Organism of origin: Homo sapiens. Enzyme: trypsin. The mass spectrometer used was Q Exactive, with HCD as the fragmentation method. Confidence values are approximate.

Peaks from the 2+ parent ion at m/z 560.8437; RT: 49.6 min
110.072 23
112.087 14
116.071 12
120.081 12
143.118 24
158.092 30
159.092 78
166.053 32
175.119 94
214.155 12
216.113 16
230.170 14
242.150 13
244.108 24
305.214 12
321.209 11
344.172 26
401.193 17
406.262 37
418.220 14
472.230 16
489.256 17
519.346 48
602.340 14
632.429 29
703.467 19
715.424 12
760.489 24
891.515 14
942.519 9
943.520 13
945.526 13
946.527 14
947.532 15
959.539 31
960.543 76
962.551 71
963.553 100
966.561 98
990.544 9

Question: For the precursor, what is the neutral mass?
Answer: (m/z − 1.00728) × 2 = 1119.673 Da.

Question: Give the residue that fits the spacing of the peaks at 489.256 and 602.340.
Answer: The step is 113.084; leucine or isoleucine (L/I) has residue mass 113.084 and matches it.

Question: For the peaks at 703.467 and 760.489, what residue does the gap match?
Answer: The match is glycine (G): gap 57.022, residue mass 57.021.

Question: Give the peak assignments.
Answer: y(1) at 175.119, Imm-W at 159.092, b(2) at 519.346, b(1) at 406.262, y(1)-17 at 158.092, b(3) at 632.429, y(2)-17 at 344.172, b(5) at 760.489, GW internal at 244.108, b(4) at 703.467, y(3)-17 at 401.193, y(4) at 489.256, y(4)-17 at 472.230, GW-28 internal at 216.113, y(3) at 418.220, Imm-R-17 at 112.087, y(5) at 602.340, IAG internal at 242.150, cleaved tag at 305.214, y(6) at 715.424

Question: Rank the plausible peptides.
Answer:
1) (tmtpro)-TIIAGWR (99%)

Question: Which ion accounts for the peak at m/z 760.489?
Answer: Peak at m/z 760.489, assigned b(5): the first 5 residues (TIIAG), charge 1+.